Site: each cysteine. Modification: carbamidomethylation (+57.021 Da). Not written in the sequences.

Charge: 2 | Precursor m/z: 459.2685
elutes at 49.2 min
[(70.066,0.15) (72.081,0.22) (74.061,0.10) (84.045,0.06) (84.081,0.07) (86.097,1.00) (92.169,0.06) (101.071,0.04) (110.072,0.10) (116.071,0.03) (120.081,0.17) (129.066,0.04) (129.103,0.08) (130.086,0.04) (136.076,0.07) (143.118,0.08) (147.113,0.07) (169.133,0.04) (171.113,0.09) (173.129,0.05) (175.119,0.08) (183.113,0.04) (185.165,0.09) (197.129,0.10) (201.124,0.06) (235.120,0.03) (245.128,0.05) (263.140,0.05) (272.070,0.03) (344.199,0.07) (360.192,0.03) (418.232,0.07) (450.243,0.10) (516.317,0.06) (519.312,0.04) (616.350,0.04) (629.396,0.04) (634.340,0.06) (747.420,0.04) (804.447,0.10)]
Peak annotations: 147.113 (y1); 519.312 (y5); 634.340 (y6); 747.420 (y7); 804.447 (y8); 171.113 (b2); 129.103 (y1-H2O); 130.086 (y1-NH3); 143.118 (a2); 173.129 (int. IS-CO); 183.113 (int. IS-H2O); 201.124 (int. IS); 74.061 (T immonium); 84.081 (K-NH3 immonium); 86.097 (L/I immonium)
Top candidate: LGLDISATK
Probability correct: 99%
Competing matches: nothing close
PTMs: none; Formula: C40H72N10O14; Calculated mass: 916.5229 Da; Matched intensity: 51%; Protein match: Phenylalanine--tRNA ligase beta subunit (Farsb, Q9WUA2); Location: 427-435; Taxon: Mus musculus; Measured neutral mass: 916.522 Da

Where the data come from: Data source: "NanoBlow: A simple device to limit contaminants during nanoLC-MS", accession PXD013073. The analysed material came from Mus musculus. Proteins were digested with trypsin. Fragmentation: HCD; instrument: Q Exactive.